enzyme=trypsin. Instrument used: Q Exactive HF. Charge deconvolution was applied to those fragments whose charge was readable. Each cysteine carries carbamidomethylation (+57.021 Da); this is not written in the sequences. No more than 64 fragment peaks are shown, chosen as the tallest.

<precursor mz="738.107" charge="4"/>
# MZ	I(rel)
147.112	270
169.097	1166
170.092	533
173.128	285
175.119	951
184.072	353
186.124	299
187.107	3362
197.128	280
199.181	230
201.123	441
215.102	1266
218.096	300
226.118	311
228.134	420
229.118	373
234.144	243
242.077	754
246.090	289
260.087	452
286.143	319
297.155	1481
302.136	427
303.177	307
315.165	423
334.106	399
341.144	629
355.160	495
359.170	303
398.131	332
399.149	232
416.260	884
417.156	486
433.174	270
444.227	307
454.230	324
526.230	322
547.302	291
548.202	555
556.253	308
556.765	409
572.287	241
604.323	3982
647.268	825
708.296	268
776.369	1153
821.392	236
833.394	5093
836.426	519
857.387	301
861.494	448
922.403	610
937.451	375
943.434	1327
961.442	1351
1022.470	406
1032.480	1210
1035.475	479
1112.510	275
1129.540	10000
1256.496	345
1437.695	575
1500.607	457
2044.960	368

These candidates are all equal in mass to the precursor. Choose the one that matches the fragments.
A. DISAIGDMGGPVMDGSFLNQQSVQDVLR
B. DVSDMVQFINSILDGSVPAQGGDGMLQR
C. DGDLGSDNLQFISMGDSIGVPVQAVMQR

DVSDMVQFINSILDGSVPAQGGDGMLQR, candidate B.

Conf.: 99%
Annotation: y11 1129.54, y8 833.39, y5 604.32, a2 187.11, int(PAQ) 297.16, y9 961.44, y9-H2O 943.43, b2 215.10, y10 1032.48, int(PA) 169.10, y7 776.37, y1 175.12, y3 416.26, b6 647.27, int(DGS-H2O) 242.08, b8 922.40, b5 548.20, b4 417.16, b9 1035.48, int(DGS) 260.09, int(SI) 201.12, b3 302.14, int(INS) 315.17, int(VQ) 228.13, y11-NH3++ 556.77, int(SDM) 334.11, int(LD) 229.12, y2 303.18, y4 547.30, int(SI-CO) 173.13, int(VP) 197.13, y11-NH3 1112.51, int(VSDM) 433.17, b4-H2O 399.15